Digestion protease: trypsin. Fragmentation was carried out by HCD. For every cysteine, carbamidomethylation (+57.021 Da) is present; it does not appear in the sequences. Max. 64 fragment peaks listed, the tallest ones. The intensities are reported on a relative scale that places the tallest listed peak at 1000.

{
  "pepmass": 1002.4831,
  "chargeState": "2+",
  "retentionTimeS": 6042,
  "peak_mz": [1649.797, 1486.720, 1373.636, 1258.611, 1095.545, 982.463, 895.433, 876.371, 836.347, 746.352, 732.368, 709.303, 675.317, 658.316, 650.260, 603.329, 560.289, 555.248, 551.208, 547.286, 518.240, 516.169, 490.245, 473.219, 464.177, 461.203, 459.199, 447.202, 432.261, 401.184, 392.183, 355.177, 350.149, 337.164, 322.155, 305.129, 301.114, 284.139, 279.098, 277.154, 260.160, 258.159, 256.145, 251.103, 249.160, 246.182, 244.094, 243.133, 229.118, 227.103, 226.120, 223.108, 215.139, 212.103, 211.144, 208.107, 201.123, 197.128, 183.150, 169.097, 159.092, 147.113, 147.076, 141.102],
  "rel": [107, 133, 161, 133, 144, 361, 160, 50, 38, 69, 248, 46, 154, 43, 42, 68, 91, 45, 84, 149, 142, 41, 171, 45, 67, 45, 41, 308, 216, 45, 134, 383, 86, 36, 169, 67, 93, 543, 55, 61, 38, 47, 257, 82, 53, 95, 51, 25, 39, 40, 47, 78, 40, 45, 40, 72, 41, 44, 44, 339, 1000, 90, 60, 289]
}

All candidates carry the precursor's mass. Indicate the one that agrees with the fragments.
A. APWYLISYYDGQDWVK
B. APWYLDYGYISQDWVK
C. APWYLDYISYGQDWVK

Candidate C, APWYLDYISYGQDWVK.

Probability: 0.99
Explained peaks:
- 159.092: immonium W
- 284.139: internal-PW
- 355.177: b3
- 982.463: y8
- 169.097: b2
- 447.202: internal-PWY
- 141.102: a2
- 256.145: internal-PW-CO
- 732.368: y6
- 432.261: y3
- 490.245: a4
- 322.155: internal-WY-CO
- 1373.636: y11
- 895.433: y7
- 675.317: internal-PWYLD
- 547.286: y4
- 1095.545: y9
- 518.240: b4
- 392.183: internal-YLD
- 1258.611: y10
- 1486.720: y12
- 1649.797: y13
- 246.182: y2
- 301.114: internal-GQD
- 560.289: internal-PWYL
- 147.113: y1
- 350.149: internal-WY
- 251.103: internal-SY
- 223.108: internal-SY-CO
- 746.352: b6
- 464.177: internal-YGQD
- 277.154: internal-YL
- 279.098: internal-DY
- 249.160: internal-YL-CO
- 244.094: internal-QD
- 555.248: internal-YLDY
- 401.184: internal-DWV
- 658.316: y5-NH3
- 201.123: internal-IS
- 229.118: internal-LD
- 337.164: b3-H2O